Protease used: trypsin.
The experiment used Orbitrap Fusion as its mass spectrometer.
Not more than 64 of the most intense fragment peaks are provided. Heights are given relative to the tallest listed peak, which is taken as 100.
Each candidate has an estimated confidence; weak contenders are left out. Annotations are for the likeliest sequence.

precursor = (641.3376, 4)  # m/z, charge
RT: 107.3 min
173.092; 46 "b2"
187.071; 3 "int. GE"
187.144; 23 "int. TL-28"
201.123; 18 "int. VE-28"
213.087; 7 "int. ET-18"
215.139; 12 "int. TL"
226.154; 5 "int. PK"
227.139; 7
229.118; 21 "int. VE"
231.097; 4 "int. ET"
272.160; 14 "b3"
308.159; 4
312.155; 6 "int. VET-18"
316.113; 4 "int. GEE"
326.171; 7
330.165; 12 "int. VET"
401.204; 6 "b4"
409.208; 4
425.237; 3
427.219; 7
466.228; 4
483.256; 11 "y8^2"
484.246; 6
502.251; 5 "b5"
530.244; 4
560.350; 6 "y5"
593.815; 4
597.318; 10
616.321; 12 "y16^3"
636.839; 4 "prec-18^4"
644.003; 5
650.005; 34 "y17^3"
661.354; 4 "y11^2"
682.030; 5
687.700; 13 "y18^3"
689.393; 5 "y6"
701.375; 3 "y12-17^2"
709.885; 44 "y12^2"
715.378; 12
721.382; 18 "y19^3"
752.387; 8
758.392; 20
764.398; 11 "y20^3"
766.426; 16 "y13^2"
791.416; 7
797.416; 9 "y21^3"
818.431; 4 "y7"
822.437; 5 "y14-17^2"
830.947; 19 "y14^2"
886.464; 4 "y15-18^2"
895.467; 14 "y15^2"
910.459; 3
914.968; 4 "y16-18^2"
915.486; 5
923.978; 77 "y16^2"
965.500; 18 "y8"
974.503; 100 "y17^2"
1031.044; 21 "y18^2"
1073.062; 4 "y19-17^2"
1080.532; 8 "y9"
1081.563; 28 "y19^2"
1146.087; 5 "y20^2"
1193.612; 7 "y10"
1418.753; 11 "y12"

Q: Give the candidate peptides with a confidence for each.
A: TAVETLTGEELPKLDFEEVRGTK (prob. 0.99)

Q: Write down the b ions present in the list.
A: b2, b3, b4 and b5.

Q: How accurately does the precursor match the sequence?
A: We calculate m/z 641.3379, so the error is -0.5 ppm.

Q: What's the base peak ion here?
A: The peak at m/z 974.503 belongs to y17^2, i.e. the last 17 residues (TGEELPKLDFEEVRGTK), charge 2+.